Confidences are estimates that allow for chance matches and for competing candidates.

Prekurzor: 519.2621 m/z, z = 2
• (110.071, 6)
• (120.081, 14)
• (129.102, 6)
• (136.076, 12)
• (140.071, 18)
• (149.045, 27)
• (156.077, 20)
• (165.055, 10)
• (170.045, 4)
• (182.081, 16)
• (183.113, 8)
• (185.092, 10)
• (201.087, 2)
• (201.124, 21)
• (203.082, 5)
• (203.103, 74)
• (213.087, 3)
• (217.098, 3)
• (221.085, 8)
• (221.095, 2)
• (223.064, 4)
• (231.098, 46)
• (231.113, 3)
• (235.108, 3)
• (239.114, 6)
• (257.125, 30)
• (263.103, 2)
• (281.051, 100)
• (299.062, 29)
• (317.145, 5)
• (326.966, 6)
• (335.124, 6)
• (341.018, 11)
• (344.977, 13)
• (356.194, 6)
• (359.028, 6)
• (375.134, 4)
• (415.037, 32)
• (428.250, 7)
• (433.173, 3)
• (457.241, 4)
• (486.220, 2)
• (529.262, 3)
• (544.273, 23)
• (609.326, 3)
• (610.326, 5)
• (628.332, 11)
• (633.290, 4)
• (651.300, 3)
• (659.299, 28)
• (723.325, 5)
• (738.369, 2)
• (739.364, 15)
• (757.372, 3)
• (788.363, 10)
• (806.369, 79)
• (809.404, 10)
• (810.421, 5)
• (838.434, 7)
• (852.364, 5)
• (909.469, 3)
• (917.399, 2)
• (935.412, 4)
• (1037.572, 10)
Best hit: EVAEKAEVY - probable
Modifications: none
Formula: C46H72N10O17
Precursor error: +1.9 ppm
Bond coverage: 6 of 8
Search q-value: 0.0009
Source protein: Serine/threonine-protein kinase RIO2 (RIOK2, Q9BVS4)
Protein positions: 340-348
Observed mass: 1036.510 Da
Order not shown by the fragments: E1-V2, K5-A6
Labelled peaks:
• (110.071, 6) unknown
• (120.081, 14) unknown
• (129.102, 6) unknown
• (136.076, 12) immonium Y
• (140.071, 18) unknown
• (149.045, 27) unknown
• (156.077, 20) unknown
• (165.055, 10) unknown
• (170.045, 4) unknown
• (182.081, 16) y1+
• (183.113, 8) unknown
• (185.092, 10) unknown
• (201.087, 2) unknown
• (201.124, 21) a2+
• (203.082, 5) unknown
• (203.103, 74) unknown
• (213.087, 3) unknown
• (217.098, 3) unknown
• (221.085, 8) unknown
• (221.095, 2) unknown
• (223.064, 4) unknown
• (231.098, 46) unknown
• (231.113, 3) unknown
• (235.108, 3) unknown
• (239.114, 6) unknown
• (257.125, 30) unknown
• (263.103, 2) unknown
• (281.051, 100) unknown
• (299.062, 29) unknown
• (317.145, 5) unknown
• (326.966, 6) unknown
• (335.124, 6) unknown
• (341.018, 11) unknown
• (344.977, 13) unknown
• (356.194, 6) unknown
• (359.028, 6) unknown
• (375.134, 4) unknown
• (415.037, 32) unknown
• (428.250, 7) unknown
• (433.173, 3) unknown
• (457.241, 4) unknown
• (486.220, 2) unknown
• (529.262, 3) unknown
• (544.273, 23) unknown
• (609.326, 3) y5+
• (610.326, 5) b6-H2O+
• (628.332, 11) b6+
• (633.290, 4) unknown
• (651.300, 3) unknown
• (659.299, 28) unknown
• (723.325, 5) unknown
• (738.369, 2) y6+
• (739.364, 15) b7-H2O+
• (757.372, 3) b7+
• (788.363, 10) unknown
• (806.369, 79) unknown
• (809.404, 10) y7+
• (810.421, 5) unknown
• (838.434, 7) b8-H2O+
• (852.364, 5) unknown
• (909.469, 3) unknown
• (917.399, 2) unknown
• (935.412, 4) unknown
• (1037.572, 10) unknown
Further peaks fit a co-eluting peptide: TEFDSTVTH [z=2] - y1+ 156.077, b2+ 231.098, y2+ 257.125, y3+ 356.194, y4+ 457.241, y5+ 544.273, y6+ 659.299, y7+ 806.369, y8+ 935.412

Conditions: Sample from Homo sapiens. The sample: material: primary tumor tissue (large intestine); clinical group: colorectal adenocarcinoma; extract: HLA class I peptides (W6/32 immunoprecipitation). Enzyme field: none; sample not digested. Spectra were acquired on Orbitrap Ascend.